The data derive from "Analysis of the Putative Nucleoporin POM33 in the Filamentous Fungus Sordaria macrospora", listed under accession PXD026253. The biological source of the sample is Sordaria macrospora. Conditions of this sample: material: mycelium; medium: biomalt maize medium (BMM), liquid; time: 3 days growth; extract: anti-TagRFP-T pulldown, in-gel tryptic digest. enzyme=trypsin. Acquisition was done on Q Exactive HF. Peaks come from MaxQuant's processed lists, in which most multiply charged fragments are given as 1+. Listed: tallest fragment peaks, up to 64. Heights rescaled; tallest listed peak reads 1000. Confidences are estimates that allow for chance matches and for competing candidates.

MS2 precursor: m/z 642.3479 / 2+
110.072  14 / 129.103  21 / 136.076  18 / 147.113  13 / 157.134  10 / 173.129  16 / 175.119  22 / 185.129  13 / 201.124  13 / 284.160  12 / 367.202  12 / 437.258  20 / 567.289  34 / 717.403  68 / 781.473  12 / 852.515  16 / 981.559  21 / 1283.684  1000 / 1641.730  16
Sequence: (pyro)-QGLERPPPPPGR [0.90]
PTMs: cyclisation to pyroglutamate on the N-terminus
Formula: C57H90N18O16
Calculated mass: 1282.6782 Da
Explained intensity: 85%
Backbone bonds with an ion: 3 of 11
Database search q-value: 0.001
Protein match: Calcium-transporting ATPase (SMACR_08979, A0A8S8ZCD4)
Stretches of unproven order: Q1-E4, P6-G11
Explained peaks: precursor at 1283.684, y(7) at 717.403, b(5) at 567.289, y(1) at 175.119, y(8)++ at 437.258